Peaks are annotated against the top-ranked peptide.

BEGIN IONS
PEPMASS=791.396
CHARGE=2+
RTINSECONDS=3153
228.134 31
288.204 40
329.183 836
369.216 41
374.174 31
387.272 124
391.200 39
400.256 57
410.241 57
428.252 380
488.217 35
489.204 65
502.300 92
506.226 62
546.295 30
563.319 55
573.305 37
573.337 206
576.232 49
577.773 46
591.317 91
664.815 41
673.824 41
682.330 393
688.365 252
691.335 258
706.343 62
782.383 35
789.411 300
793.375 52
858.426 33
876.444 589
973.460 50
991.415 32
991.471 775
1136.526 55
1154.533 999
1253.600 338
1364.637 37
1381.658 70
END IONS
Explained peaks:
ion	m/z
y_2	288.204
y_3	387.272
y_4	502.300
y_5	573.337
y_6	688.365
y_7	789.411
y_8	876.444
y_9	991.471
y_10	1154.533
y_10^2	577.773
y_11	1253.600
y_12	1381.658
y_12^2	691.335
b_3	329.183
b_4	428.252
b_5	591.317
b_6	706.343
b_7	793.375
y_8-18	858.426
y_9-18	973.460
y_10-18	1136.526
y_12-17	1364.637
y_12-18^2	682.330
b_4-18	410.241
b_5-18	573.305
a_4	400.256
a_5	563.319
parent-18^2	782.383
internal-QV	228.134
internal-QVY	391.200
internal-QVYD	506.226
First choice: SIQVYDSTDADVLR
Certainty: 99%
PTMs: none | Monoisotopic mass: 1580.7682 Da | Share of listed intensity explained: 95% | Bond coverage: 11 of 13

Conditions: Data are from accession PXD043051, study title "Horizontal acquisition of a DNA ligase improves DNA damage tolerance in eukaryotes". Sample species: Adineta vaga. Sample conditions: material: whole animal soluble protein extract. The protease here was trypsin. Which instrument? timsTOF Pro.